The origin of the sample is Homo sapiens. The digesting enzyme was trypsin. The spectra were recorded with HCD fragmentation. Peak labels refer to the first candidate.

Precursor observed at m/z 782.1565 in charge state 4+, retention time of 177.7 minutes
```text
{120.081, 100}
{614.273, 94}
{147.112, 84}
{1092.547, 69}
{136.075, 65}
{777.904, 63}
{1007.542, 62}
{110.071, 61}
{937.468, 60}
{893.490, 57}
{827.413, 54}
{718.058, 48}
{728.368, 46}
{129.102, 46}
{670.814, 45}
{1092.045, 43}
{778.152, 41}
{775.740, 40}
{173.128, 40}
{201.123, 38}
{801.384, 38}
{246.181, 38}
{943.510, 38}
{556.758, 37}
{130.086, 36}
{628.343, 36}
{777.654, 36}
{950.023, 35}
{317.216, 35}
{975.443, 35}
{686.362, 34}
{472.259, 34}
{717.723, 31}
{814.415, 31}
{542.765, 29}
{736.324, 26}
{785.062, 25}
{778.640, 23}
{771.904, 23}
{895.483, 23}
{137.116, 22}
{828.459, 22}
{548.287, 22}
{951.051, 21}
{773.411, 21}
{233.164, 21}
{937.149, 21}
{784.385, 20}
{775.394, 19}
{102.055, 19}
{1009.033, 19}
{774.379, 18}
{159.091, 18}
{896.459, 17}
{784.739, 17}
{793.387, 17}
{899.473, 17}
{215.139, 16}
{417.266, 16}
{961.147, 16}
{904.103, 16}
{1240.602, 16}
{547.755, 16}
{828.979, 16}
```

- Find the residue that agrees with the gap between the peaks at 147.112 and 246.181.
  The step is 99.069; valine (V) has residue mass 99.068 and matches it.

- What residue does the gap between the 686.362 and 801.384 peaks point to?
  It works out to 115.022, which fits aspartate (D) (residue mass 115.027).

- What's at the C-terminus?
  Lysine, symbol K.

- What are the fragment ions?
  y1: 147.112
y2: 246.181
y3: 317.216
y9: 943.510
y9^2: 472.259
y16^2: 893.490
y17^2: 950.023
y18^2: 1007.542
y19^3: 717.723
y21^3: 775.740
b3: 417.266
b6: 686.362
b7: 801.384
b9: 975.443
b10^2: 556.758
b11^2: 614.273
b12^2: 670.814
b13^2: 736.324
b19^2: 1092.045
b19^3: 728.368
b21^3: 784.385
b22^2: 1240.602
b22^3: 827.413
y1-H2O: 129.102
y1-NH3: 130.086
y8-H2O: 828.459
b10-H2O^2: 547.755
a2: 233.164
p-H2O^4: 777.654
p-NH3^4: 777.904
int(LS-CO): 173.128
int(LS): 201.123
int(LT): 215.139
E immonium: 102.055
H immonium: 110.071
F immonium: 120.081
y19^3 13C: 718.058
p-NH3^4 13C: 778.152
b19^2 13C: 1092.547

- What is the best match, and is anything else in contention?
  FLRPGDDSSHDLMLLRLSEPAELTDAVK - firm

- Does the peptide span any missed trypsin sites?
  Number missed: 1, directly after R16.